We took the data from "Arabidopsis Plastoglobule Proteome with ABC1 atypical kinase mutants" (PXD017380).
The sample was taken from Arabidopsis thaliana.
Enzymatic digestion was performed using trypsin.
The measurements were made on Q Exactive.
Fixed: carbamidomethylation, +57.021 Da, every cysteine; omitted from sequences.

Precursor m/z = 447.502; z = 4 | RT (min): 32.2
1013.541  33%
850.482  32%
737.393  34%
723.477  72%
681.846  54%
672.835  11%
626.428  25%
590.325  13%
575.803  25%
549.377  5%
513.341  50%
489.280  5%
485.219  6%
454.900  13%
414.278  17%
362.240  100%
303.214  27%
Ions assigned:
303.214,y2 +KR
489.280,y4 +AD
590.325,y5 +T
737.393,y6 +F
850.482,y7 +I
1013.541,y8 +Y
575.803,y9++ +H
681.846,y11++ +PD
454.900,y11+++
672.835,y11-H2O++
ID: IVVIPDHYIFTADKR - near certain
Chemical formula: C84H131N21O22
Explained intensity: 47%
Backbone bonds with an ion: 8 of 14
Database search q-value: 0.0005